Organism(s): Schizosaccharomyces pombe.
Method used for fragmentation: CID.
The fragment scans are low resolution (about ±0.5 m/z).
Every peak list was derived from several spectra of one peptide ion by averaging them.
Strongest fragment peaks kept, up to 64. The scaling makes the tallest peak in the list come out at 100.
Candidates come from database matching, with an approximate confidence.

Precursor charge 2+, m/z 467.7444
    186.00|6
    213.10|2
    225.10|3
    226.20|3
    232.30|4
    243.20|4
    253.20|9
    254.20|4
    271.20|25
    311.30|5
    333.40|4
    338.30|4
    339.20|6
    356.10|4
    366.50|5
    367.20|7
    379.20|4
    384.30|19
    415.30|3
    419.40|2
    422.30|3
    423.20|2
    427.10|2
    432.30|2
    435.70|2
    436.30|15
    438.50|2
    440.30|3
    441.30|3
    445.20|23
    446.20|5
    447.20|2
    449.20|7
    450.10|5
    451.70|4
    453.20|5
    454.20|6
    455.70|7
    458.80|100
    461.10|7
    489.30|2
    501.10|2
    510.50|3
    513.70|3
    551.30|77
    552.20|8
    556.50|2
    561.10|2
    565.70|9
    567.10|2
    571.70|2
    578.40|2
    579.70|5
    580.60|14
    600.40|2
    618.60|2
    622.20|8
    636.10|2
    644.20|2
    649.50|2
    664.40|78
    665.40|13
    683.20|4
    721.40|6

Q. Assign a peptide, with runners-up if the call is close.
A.
* NGVLAM(+15.99)WK: fairly high, 90%

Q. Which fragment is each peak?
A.
243.20	a3
253.20	b3-H2O
271.20	b3
367.20	b4-NH3
384.30	b4
458.80	precursor-H2O 2+
551.30	y4
552.20	y4 iso1
664.40	y5
665.40	y5 iso1

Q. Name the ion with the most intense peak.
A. You are looking at precursor-H2O 2+ at m/z 458.80, which corresponds to the whole peptide after loss of water.

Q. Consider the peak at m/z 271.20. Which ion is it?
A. The ion b3 accounts for m/z 271.20: the first 3 residues (NGV), charge 1+.

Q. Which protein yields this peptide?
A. Aminopeptidase 1 (ape1, Q9USX1), residues 788 to 795.